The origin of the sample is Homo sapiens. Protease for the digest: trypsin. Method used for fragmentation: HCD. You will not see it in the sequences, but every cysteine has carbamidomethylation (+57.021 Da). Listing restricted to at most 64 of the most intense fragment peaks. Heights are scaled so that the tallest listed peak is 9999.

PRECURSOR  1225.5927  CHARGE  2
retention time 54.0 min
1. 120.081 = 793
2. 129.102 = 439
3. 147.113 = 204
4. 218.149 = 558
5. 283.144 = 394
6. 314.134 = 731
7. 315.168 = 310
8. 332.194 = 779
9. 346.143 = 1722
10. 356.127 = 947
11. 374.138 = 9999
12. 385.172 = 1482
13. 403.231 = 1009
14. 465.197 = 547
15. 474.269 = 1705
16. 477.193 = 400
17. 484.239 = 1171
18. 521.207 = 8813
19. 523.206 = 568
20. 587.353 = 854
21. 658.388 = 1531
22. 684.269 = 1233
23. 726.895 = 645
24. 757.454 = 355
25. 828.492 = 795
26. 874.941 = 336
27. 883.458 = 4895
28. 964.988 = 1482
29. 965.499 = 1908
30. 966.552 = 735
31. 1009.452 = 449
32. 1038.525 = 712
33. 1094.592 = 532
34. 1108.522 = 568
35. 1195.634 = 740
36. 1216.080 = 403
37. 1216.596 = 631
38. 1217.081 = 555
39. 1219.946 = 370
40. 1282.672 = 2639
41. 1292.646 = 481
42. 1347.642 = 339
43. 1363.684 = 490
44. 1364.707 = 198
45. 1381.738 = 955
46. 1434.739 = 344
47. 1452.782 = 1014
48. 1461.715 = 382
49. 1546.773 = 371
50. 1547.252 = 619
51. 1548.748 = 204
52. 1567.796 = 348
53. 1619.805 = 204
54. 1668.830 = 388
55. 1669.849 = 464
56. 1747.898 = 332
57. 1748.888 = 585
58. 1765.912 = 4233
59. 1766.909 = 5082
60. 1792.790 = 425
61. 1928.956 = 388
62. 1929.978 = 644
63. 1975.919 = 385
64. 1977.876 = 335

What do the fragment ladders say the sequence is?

A precursor at m/z 1225.5927 with charge 2+ means a neutral mass of 2449.171 Da.

y series (read from the C-terminus; start 19.018, water plus a proton):
y1 147.113: +128.095 = K
y2 218.149: +71.036 = A
y3 332.194: +114.045 = N
y4 403.231: +71.037 = A
y5 474.269: +71.038 = A
y6 587.353: +113.084 = L/I
y7 658.388: +71.035 = A
y8 757.454: +99.066 = V
y9 828.492: +71.038 = A
y11 1094.592: +266.100 = a gap (could be E + H, in either order)
y12 1195.634: +101.042 = T
y13 1282.672: +87.038 = S
y14 1381.738: +99.066 = V
y15 1452.782: +71.044 = A
y16 1567.796: +115.014 = D
y17 1668.830: +101.034 = T
y19 1928.956: +260.126 = a gap (could be L/I + M(+15.99), or P + Y, in either order)
End of the y ladder to MH+: 521.22 = a gap, not read here

Result: [521.22][260.126]TDAVST[266.100]AVALAANAK, incomplete where a mass is shown. Mass does not tell L from I, so L stands for either.

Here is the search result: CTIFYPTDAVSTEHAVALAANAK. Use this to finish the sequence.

521.22: C[Carbamidomethyl]TIF, 521.231 by calculation
260.126: YP, 260.116 by calculation
266.100: EH, 266.102 by calculation
Peptide mass: 2449.195 Da (calculated).

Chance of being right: 0.90
Identified fragments:
imm F: 120.081
y1-H2O: 129.102
y1: 147.113
y2: 218.149
PTD internal: 314.134
y3-NH3: 315.168
y3: 332.194
PTDA internal: 385.172
y4: 403.231
y5: 474.269
PTDAV internal: 484.239
y6: 587.353
y7: 658.388
y15²⁺: 726.895
y8: 757.454
y9: 828.492
y18-NH3²⁺: 874.941
y18²⁺: 883.458
y19²⁺: 964.988
y20²⁺: 1038.525
y11: 1094.592
b21-NH3²⁺: 1108.522
y12: 1195.634
parent-H2O²⁺: 1216.596
parent-NH3²⁺: 1217.081
y13: 1282.672
y14-NH3: 1364.707
y14: 1381.738
y15: 1452.782
y16: 1567.796
y17: 1668.830
y18-H2O: 1747.898
y18-NH3: 1748.888
y18: 1765.912
y18 13C: 1766.909
b16: 1792.790
y19: 1928.956